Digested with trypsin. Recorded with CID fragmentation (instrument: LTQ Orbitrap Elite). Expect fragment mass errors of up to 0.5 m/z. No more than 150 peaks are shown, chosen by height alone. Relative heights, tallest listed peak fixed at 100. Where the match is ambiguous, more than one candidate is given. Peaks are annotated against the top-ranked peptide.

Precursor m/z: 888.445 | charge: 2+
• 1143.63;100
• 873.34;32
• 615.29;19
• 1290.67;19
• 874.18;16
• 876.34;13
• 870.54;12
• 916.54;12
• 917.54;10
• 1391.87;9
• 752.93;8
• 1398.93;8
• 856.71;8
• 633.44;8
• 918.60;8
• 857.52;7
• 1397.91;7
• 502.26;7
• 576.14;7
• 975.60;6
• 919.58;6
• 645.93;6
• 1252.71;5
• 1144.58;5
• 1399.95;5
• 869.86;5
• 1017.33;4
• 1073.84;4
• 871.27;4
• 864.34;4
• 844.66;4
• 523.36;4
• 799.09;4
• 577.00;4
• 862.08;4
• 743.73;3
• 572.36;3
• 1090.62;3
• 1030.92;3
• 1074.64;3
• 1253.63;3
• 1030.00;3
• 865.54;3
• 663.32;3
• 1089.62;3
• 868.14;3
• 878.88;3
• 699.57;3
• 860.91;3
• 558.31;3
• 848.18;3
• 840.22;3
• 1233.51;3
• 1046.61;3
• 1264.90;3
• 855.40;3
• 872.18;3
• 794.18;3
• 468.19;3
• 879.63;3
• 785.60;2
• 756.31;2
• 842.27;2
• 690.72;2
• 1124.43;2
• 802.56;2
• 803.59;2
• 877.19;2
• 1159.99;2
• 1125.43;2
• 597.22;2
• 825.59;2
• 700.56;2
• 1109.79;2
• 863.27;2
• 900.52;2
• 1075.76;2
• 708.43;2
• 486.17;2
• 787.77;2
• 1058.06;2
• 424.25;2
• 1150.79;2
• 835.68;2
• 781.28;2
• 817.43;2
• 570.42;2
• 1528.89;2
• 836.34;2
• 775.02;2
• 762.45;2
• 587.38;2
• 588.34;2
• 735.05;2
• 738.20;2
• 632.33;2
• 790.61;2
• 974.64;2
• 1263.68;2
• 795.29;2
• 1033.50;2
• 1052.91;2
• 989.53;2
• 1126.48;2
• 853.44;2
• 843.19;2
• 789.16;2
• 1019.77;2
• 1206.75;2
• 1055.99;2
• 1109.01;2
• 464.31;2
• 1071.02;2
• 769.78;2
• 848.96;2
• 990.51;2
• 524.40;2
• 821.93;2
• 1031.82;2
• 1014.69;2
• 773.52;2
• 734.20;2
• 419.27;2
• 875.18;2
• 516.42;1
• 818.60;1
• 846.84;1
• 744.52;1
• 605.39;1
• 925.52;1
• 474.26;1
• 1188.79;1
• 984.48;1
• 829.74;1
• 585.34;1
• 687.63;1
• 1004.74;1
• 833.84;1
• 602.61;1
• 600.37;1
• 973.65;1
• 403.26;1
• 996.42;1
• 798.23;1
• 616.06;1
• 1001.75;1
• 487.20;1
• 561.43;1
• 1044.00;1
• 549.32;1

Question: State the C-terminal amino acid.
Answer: K, lysine.

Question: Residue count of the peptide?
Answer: 17 residues.

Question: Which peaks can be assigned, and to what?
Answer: y6 (663.32), y8 (876.34), y9 (975.60), y10 (1046.61), y11 (1143.63), y11 2+ (572.36), y12 (1290.67), y12 2+ (645.93), y13 (1391.87), y14 2+ (752.93), b6 (633.44), b9 (900.52), b6-H2O (615.29), y8 isotope (877.19), y11 isotope (1144.58)

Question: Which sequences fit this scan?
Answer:
* DGVLTFPAVNVNDADTK (0.99)

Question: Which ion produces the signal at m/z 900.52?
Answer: The ion observed at m/z 900.52 is b9. It represents the first 9 residues (DGVLTFPAV), charge 1+.

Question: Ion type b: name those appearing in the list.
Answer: b6 and b9.

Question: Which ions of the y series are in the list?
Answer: y6, y8, y9, y10, y11, y12, y13 and y14.

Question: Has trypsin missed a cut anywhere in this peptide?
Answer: No.